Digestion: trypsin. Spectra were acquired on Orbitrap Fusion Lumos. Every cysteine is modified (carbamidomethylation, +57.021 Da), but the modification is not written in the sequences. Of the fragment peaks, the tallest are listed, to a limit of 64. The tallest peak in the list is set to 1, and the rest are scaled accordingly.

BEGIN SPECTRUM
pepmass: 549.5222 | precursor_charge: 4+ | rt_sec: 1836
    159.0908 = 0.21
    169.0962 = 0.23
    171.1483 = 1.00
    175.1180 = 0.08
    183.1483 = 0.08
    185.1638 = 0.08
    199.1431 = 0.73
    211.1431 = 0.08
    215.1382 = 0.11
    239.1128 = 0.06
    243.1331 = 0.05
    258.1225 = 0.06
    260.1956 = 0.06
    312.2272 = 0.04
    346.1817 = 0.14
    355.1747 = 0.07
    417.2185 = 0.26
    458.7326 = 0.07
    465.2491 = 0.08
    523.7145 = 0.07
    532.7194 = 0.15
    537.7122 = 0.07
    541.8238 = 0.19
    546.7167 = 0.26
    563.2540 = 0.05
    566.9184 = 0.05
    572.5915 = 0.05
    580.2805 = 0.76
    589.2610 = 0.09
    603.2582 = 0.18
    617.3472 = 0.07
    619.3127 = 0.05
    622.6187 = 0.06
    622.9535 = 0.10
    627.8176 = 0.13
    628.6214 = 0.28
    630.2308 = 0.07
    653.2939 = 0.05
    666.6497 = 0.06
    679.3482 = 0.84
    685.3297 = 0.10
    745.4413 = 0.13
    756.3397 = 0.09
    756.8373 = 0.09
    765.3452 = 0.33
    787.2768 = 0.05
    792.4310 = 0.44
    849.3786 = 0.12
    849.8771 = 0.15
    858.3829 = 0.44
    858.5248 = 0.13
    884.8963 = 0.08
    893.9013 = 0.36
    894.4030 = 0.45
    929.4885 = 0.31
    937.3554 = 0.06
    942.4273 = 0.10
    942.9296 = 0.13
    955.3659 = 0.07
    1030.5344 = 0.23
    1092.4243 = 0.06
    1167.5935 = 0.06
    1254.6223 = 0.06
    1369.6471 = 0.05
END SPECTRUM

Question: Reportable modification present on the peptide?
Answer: No.

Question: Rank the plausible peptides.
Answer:
1. VVLPAWCDSHTHIVYAGNR (99%)

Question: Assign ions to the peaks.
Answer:
immonium W 159.0908
int(PA) 169.0962
a2 171.1483
y1 175.1180
int(LP-CO) 183.1483
b2 199.1431
int(LP) 211.1431
int(HT) 239.1128
int(AW) 258.1225
b3 312.2272
y3 346.1817
int(PAW) 355.1747
y4 417.2185
y8(2+) 465.2491
y5-NH3 563.2540
y14(3+) 572.5915
y5 580.2805
y11(2+) 627.8176
y16(3+) 628.6214
int(PAWCD) 630.2308
y6 679.3482
y12(2+) 685.3297
y13-H2O(2+) 756.3397
y13-NH3(2+) 756.8373
y13(2+) 765.3452
y7 792.4310
y14-H2O(2+) 849.3786
y14-NH3(2+) 849.8771
y14(2+) 858.3829
y15-H2O(2+) 884.8963
y15(2+) 893.9013
y15(2+) 13C 894.4030
y8 929.4885
y16(2+) 942.4273
y16(2+) 13C 942.9296
y9 1030.5344
y10 1167.5935
y11 1254.6223
y12 1369.6471

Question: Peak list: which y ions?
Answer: y1, y3, y4, y5, y6, y7, y8, y9, y10, y11, y12, y13, y14, y15 and y16.

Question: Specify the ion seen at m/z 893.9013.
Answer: mz=893.9013; ion=y15(2+); description=the last 15 residues (AWCDSHTHIVYAGNR), charge 2+

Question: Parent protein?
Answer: Imidazolonepropionase (hutI, A5FB49), residues 69 to 87.